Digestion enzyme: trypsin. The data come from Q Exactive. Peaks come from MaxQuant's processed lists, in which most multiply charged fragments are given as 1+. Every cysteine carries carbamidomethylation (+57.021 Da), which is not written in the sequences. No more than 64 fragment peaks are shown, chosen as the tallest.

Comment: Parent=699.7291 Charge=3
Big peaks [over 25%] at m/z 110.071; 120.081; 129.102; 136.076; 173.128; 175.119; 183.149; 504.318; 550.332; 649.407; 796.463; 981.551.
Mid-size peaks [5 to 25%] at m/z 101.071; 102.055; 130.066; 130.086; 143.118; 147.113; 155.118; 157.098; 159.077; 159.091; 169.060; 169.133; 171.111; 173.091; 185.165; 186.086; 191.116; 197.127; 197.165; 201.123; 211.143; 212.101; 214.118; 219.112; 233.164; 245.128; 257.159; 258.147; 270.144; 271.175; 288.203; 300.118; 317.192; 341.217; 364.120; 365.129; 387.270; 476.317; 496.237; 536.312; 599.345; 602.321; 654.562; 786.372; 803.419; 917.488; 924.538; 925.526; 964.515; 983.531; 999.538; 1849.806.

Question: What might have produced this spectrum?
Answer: KYLVPSDLTVGQFVYVIR - 99%

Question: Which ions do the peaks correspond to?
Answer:
- 175.119: y1
- 288.203: y2
- 387.270: y3
- 550.332: y4
- 649.407: y5
- 796.463: y6
- 924.538: y7
- 981.551: y8
- 504.318: b4
- 803.419: b7
- 271.175: y2-NH3
- 964.515: y8-NH3
- 999.538: b9-H2O
- 129.102: internal-VG-CO
- 157.098: internal-VG
- 169.133: internal-VP-CO
- 173.128: internal-TV-CO
- 186.086: internal-GQ
- 197.127: internal-VP
- 201.123: internal-TV
- 258.147: internal-TVG
- 300.118: internal-PSD
- 101.071: immonium Q
- 120.081: immonium F
- 136.076: immonium Y

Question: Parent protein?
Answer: Autophagy-related protein (DASC09_058130, A0AAV5QVD2, Saccharomycopsis crataegensis), residues 48 to 65.